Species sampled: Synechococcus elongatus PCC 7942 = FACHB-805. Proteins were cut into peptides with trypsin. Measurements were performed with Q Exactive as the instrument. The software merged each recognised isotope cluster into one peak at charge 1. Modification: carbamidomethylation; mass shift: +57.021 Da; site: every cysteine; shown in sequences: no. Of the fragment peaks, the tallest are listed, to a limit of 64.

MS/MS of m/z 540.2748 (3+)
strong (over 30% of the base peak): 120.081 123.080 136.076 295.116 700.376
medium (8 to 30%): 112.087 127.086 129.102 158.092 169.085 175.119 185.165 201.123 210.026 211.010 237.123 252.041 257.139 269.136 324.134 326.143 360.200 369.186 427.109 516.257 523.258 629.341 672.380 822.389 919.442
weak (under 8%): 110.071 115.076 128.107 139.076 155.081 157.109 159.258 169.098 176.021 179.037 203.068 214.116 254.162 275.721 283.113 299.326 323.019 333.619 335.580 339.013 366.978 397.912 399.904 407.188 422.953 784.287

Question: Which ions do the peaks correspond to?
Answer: 700.376 = b6+; 136.076 = immonium Y; 120.081 = immonium F; 175.119 = y1+; 516.257 = b4+; 523.258 = y4+; 629.341 = b5+; 369.186 = b3+; 360.200 = y3+; 672.380 = a6+; 822.389 = y8+; 919.442 = y9+; 112.087 = immonium R-NH3; 158.092 = y1-NH3+; 254.162 = b2+; 157.109 = y1-H2O+

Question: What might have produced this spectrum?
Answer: RPDFIAPGGNAYGQR
Reliability: 0.99

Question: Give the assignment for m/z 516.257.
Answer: Assignment for m/z 516.257: b4+, i.e. the first 4 residues (RPDF), charge 1+.

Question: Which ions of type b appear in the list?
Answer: b2, b3, b4, b5 and b6.

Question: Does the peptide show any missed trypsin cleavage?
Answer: Missed sites: 0.

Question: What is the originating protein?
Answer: Allophycocyanin alpha-B chain (syc1273_d, P11390, Synechococcus sp.), residues 62 to 76.